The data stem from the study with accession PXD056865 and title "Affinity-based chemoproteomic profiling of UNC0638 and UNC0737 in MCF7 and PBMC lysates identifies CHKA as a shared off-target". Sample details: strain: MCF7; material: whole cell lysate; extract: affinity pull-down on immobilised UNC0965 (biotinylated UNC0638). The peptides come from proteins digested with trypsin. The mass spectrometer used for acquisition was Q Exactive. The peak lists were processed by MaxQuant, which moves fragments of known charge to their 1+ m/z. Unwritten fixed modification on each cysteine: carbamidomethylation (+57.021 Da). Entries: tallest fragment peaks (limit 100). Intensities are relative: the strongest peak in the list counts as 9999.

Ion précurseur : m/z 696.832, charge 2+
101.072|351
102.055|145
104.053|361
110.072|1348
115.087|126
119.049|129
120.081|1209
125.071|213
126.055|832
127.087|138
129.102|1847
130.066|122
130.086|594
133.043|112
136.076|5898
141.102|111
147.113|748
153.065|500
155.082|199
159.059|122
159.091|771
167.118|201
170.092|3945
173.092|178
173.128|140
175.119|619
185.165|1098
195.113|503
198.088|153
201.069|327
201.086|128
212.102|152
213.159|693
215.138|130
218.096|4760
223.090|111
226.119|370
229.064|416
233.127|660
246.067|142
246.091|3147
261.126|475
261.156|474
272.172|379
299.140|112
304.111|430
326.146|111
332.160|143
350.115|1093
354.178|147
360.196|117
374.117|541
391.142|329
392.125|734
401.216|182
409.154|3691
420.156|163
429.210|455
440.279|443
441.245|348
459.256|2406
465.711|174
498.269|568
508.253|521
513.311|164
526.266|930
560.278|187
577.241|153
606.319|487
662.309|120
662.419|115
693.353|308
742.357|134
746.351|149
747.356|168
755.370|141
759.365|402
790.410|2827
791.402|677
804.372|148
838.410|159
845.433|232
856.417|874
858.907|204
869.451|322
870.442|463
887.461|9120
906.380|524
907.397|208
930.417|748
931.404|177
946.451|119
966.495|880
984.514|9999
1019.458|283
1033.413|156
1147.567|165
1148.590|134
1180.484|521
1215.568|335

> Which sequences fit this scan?
- NMYPPPSFPTNK [0.99]

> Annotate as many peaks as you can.
ion	m/z
imm M	104.053
imm F	120.081
y1-H2O	129.102
y1-NH3	130.086
imm Y	136.076
y1	147.113
int. PP-CO	167.118
int. PP	195.113
a2	218.096
b2-NH3	229.064
b2	246.091
y2	261.156
int. PSF	332.160
b3-H2O	391.142
b3-NH3	392.125
b3	409.154
int. PPSF	429.210
y4-H2O	441.245
y4	459.256
int. PPPSF	526.266
y5	606.319
y6	693.353
y7	790.410
y8-H2O	869.451
y8-NH3	870.442
y8	887.461
y9-H2O	966.495
y9	984.514